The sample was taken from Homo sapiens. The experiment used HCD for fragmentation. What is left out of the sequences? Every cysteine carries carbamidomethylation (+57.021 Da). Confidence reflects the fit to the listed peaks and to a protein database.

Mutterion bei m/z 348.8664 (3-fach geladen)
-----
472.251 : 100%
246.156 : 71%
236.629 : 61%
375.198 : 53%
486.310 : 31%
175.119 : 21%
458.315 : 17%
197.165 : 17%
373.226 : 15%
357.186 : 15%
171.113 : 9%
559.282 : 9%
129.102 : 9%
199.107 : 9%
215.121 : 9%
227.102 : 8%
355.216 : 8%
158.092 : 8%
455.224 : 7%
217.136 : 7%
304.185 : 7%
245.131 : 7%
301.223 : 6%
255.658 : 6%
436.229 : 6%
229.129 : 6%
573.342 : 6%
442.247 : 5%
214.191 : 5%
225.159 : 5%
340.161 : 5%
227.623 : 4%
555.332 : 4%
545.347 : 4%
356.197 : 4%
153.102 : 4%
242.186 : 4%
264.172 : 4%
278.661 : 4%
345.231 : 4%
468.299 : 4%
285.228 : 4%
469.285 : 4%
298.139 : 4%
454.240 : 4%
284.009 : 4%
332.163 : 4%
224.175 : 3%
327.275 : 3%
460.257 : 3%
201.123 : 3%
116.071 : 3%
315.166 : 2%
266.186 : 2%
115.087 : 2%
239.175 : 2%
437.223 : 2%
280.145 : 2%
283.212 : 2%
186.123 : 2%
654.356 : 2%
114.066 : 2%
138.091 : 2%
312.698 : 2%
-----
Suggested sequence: KIMLSPEAR
Estimated confidence: 99%
Mass error: -2.3 ppm; From protein: NAD kinase (NADK, O95544); Organism: Homo sapiens; Observed mass: 1043.577 Da; Order taken from the database: K1-I2
Peak identities:
m/z 158.092: y1-NH3
m/z 175.119: y1
m/z 199.107: internal PE-CO
m/z 201.123: internal LS
m/z 214.191: a2
m/z 217.136: internal IM-CO
m/z 224.175: b2-H2O
m/z 225.159: b2-NH3
m/z 227.102: internal PE
m/z 227.623: y4-H2O++
m/z 229.129: y2-NH3
m/z 236.629: y4++
m/z 242.186: b2
m/z 245.131: internal IM
m/z 246.156: y2
m/z 278.661: b5-NH3++
m/z 280.145: y5++
m/z 298.139: internal PEA
m/z 332.163: internal MLS
m/z 345.231: a3
m/z 355.216: b3-H2O
m/z 356.197: b3-NH3
m/z 357.186: y3-H2O
m/z 373.226: b3
m/z 375.198: y3
m/z 454.240: y4-H2O
m/z 455.224: y4-NH3
m/z 458.315: a4
m/z 468.299: b4-H2O
m/z 469.285: b4-NH3
m/z 472.251: y4
m/z 486.310: b4
m/z 545.347: a5
m/z 555.332: b5-H2O
m/z 559.282: y5
m/z 573.342: b5
m/z 654.356: y6-H2O